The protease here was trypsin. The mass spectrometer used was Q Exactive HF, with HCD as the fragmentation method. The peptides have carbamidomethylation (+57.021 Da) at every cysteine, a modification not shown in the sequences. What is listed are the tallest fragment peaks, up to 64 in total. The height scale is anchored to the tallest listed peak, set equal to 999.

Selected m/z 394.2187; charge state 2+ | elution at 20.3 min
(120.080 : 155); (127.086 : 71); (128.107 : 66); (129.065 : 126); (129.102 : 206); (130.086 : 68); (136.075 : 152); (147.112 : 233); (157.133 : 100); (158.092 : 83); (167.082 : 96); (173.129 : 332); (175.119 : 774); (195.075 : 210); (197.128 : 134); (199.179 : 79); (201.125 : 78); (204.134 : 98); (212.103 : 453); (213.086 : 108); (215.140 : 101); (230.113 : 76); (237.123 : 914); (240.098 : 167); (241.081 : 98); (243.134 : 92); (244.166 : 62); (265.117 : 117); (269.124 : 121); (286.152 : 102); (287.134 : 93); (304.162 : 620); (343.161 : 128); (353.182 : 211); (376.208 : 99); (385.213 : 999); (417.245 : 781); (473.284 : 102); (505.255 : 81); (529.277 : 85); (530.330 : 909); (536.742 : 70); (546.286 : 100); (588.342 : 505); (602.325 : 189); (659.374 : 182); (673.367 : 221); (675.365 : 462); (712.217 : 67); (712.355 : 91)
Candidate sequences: {"AGIELER": 0.50, "AGLELER": 0.50}
Neutral mass: 786.423 Da
Fragment matches under the best match: b2 at 129.065 | y1-NH3 at 158.092 | y1 at 175.119 | y2-H2O at 286.152 | y2-NH3 at 287.134 | y2 at 304.162 | b4-H2O at 353.182 | precursor-H2O++ at 385.213 | y3 at 417.245 | y4 at 546.286 | y5 at 659.374